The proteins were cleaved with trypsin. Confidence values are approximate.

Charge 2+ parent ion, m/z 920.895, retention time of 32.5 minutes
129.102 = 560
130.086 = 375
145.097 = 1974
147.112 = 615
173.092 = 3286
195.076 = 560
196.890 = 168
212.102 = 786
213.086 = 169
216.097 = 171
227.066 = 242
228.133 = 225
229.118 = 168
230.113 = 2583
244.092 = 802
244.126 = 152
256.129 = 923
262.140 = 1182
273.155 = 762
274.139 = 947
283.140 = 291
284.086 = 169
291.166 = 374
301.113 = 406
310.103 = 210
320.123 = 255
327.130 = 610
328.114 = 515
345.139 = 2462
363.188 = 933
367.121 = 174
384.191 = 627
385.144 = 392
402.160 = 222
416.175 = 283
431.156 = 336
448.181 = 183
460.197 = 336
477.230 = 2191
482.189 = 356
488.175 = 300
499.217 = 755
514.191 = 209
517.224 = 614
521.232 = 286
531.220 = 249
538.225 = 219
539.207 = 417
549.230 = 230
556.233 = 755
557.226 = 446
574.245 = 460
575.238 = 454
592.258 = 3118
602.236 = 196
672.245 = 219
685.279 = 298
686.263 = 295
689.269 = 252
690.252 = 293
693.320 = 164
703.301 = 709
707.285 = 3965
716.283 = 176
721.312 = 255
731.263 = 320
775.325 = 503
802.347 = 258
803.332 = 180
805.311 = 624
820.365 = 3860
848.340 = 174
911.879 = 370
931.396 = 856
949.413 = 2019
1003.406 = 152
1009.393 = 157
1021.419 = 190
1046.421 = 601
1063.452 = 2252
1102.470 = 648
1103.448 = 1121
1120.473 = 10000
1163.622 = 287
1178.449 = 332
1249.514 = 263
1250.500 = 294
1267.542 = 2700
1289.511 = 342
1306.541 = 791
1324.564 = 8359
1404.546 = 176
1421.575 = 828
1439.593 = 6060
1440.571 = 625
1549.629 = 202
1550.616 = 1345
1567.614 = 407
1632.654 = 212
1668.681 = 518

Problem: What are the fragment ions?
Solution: 147.11 -> y(1) +K, 262.14 -> y(2) +D, 363.19 -> y(3) +T, 477.23 -> y(4) +N, 592.26 -> y(5) +D, 707.29 -> y(6) +D, 820.37 -> y(7) +L, 949.41 -> y(8) +E, 1063.45 -> y(9) +N, 1120.47 -> y(10) +G, 1267.54 -> y(11) +F, 1324.56 -> y(12) +G, 1439.59 -> y(13) +N(deam), 1668.68 -> y(15) +TQ, 173.09 -> b(2) +TA, 274.14 -> b(3) +T, 517.22 -> b(5) +QN(deam), 574.25 -> b(6) +G, 721.31 -> b(7) +F, 1021.42 -> b(10) +GNE, 129.10 -> y(1)-H2O, 130.09 -> y(1)-NH3, 244.13 -> y(2)-H2O, 460.20 -> y(4)-NH3, 689.27 -> y(6)-H2O, 690.25 -> y(6)-NH3, 802.35 -> y(7)-H2O, 803.33 -> y(7)-NH3, 931.40 -> y(8)-H2O, 1046.42 -> y(9)-NH3, 1102.47 -> y(10)-H2O, 1103.45 -> y(10)-NH3, 1306.54 -> y(12)-H2O, 1421.58 -> y(13)-H2O, 1549.63 -> y(14)-H2O, 1550.62 -> y(14)-NH3, 775.33 -> y(14)-H2O^2, 256.13 -> b(3)-H2O, 384.19 -> b(4)-H2O, 499.22 -> b(5)-H2O, 556.23 -> b(6)-H2O, 557.23 -> b(6)-NH3, 703.30 -> b(7)-H2O, 1003.41 -> b(10)-H2O, 145.10 -> a(2), 693.32 -> a(7), 911.88 -> precursor-H2O^2, 212.10 -> TQ-H2O internal, 216.10 -> NT internal, 229.12 -> LD internal, 230.11 -> TQ internal, 244.09 -> QN(deam) internal, 301.11 -> QN(deam)G internal, 320.12 -> N(deam)GF internal, 327.13 -> TQN(deam)-H2O internal, 345.14 -> TQN(deam) internal, 402.16 -> TQN(deam)G internal, 416.18 -> ATQN(deam) internal, 448.18 -> QN(deam)GF internal

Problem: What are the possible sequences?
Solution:
  TATQN(deam)GFGNELDDNTDK | 0.99

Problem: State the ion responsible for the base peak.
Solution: Ion: y(10). m/z: 1120.473. Corresponds to the last 10 residues (GNELDDNTDK), charge 1+.